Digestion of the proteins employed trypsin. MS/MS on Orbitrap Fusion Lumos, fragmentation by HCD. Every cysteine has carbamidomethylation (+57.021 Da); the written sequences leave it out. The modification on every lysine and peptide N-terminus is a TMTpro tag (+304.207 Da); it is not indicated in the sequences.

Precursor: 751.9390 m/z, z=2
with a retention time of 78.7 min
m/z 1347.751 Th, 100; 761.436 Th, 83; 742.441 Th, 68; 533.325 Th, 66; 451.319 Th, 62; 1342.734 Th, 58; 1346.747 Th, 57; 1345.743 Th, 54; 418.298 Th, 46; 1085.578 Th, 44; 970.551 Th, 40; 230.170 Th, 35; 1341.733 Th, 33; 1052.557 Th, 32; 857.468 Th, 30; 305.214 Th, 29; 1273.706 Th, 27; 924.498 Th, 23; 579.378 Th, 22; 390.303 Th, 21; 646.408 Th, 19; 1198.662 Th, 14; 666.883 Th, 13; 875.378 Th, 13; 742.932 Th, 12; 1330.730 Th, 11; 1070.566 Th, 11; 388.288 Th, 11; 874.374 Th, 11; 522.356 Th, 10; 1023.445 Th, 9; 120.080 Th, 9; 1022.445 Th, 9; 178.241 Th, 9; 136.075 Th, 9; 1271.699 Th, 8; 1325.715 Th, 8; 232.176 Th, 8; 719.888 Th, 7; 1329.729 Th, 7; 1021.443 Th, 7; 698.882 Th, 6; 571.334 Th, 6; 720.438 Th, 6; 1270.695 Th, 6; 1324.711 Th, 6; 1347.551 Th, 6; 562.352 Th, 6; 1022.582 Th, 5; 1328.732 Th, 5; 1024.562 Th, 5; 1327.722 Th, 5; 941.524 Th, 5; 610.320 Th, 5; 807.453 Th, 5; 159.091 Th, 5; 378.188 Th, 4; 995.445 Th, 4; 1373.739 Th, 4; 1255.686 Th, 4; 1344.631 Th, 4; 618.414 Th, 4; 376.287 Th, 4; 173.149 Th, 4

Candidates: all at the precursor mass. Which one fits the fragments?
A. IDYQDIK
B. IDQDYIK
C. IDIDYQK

IDIDYQK, option C. Matched b and y ion counts: 6 for A, 6 for B and 12 for C.

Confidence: 99%
What each peak is: {"y1": 451.319, "y2": 579.378, "y3": 742.441, "y4": 857.468, "y5": 970.551, "y6": 1085.578, "b1": 418.298, "b2": 533.325, "b3": 646.408, "b4": 761.436, "b5": 924.498, "b6": 1052.557, "y2-NH3": 562.352, "a1": 390.303, "a3": 618.414, "a6": 1024.562, "p-H2O(2+)": 742.932, "Imm-Y": 136.075, "whole tag": 305.214}